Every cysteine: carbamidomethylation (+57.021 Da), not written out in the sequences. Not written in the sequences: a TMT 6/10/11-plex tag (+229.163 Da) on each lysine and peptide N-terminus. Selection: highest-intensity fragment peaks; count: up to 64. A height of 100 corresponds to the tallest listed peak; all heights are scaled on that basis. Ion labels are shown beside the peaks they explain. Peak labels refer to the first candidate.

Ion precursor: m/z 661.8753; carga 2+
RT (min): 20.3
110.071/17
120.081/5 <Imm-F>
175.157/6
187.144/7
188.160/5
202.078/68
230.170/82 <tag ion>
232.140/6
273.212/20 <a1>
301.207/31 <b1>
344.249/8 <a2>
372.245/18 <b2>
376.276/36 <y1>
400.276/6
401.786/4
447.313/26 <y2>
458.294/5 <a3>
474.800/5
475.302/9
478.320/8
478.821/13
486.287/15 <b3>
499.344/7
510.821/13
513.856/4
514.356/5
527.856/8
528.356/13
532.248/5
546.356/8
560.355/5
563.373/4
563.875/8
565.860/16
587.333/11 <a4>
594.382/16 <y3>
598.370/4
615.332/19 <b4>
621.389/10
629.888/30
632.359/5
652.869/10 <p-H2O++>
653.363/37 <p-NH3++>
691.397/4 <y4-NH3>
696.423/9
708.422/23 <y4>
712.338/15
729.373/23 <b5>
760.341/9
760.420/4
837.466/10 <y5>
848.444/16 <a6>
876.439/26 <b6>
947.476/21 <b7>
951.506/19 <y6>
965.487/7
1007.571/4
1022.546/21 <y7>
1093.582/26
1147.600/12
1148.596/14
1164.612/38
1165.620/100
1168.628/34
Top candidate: AANENFAK
Estimated probability: 99%
PTMs: only the fixed ones | Formula: C53[13C]8H97N13[15N]2O17 | Theoretical neutral mass: 1321.7396 Da | Precursor mass error: -2.7 ppm | Observed mass: 1321.736 Da

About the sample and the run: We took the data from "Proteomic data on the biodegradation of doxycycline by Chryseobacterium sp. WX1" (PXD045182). The sample is from Chryseobacterium sp. P567. Experimental condition: strain: WX1; material: cells; time: 24 h; medium: doxycycline degradation medium. The protein sample was treated with trypsin for digestion. Which instrument and fragmentation? Orbitrap Exploris 480 and HCD.